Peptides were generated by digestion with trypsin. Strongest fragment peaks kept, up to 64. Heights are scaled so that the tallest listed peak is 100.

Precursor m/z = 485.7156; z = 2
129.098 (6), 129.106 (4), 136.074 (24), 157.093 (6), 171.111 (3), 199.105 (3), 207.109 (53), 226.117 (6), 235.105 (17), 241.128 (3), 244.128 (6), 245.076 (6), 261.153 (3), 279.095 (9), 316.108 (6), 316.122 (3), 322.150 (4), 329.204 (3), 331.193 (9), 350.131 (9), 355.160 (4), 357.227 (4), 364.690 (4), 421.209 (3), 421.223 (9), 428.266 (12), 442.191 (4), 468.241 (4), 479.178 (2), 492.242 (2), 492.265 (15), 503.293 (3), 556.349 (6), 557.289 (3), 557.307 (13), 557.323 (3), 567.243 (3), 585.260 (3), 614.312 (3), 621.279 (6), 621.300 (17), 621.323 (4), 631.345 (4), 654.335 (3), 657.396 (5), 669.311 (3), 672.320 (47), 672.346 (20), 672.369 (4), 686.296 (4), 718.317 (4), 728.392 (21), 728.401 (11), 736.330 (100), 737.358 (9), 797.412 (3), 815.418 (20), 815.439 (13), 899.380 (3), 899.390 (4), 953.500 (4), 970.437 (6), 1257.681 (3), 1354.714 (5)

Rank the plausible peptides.
- AYDEAVM(+15.99)R, probability 99%

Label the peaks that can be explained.
136.074: imm. Y | 235.105: b2 | 322.150: y2 | 350.131: b3 | 421.223: y3 | 479.178: b4 | 492.265: y4 | 621.300: y5 | 718.317: y6-H2O | 736.330: y6 | 899.390: y7